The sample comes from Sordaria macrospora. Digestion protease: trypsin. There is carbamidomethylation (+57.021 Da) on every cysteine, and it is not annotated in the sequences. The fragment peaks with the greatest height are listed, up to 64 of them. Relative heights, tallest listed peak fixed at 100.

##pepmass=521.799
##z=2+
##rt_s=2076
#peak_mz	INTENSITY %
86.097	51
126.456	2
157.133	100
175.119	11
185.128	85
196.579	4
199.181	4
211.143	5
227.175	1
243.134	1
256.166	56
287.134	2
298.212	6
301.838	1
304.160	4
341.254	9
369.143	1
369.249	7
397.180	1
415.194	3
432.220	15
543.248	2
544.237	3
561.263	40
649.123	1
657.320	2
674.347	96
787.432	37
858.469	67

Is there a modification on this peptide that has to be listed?
Nope.

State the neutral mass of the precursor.
1041.583 Da, i.e. (m/z − 1.00728) × 2.

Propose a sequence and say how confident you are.
ALAIIEQER
Reliability: 0.99

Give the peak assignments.
157.13: a2; 674.35: y5; 185.13: b2; 858.47: y7; 256.17: b3; 86.10: imm. L/I; 561.26: y4; 787.43: y6; 432.22: y3; 175.12: y1; 341.25: a4; 369.25: b4; 298.21: LAI internal; 199.18: II-CO internal; 304.16: y2; 415.19: y3-NH3; 544.24: y4-NH3; 657.32: y5-NH3; 543.25: y4-H2O; 287.13: y2-NH3; 227.18: II internal; 243.13: IE internal